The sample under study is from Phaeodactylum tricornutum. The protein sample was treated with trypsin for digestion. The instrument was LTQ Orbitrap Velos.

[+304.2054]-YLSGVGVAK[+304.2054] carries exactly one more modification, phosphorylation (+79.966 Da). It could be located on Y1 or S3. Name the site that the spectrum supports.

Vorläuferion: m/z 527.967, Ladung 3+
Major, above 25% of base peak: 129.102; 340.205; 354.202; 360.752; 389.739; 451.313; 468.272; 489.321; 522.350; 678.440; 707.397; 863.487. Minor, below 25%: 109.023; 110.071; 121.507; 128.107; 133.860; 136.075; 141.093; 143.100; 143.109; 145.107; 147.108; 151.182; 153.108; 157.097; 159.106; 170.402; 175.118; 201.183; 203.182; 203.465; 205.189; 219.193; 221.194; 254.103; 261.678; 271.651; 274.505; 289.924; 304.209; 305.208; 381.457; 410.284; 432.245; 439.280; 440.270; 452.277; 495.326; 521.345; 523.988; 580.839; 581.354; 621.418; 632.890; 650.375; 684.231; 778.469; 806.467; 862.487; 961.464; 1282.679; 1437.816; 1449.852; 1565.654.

The residue carrying it is S3: [+304.2054]-YLS[+79.9663]GVGVAK[+304.2054]. Evidence: b(1) at 468.272 and b(2) at 581.354. Fits S3. Does not fit Y1.

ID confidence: very high
Ion assignments:
y(1): 451.313
y(2): 522.350
y(2)++: 261.678
y(3): 621.418
y(4): 678.440
b(1): 468.272
b(2): 581.354
b(6): 961.464
y(7)-H3PO4++: 452.277
b(3)-H3PO4: 650.375
b(4)-H3PO4: 707.397
b(5)-H3PO4: 806.467
b(6)-H3PO4: 863.487
int. GV-CO: 129.102
int. GV: 157.097
imm(Y): 136.075
intact tag: 305.208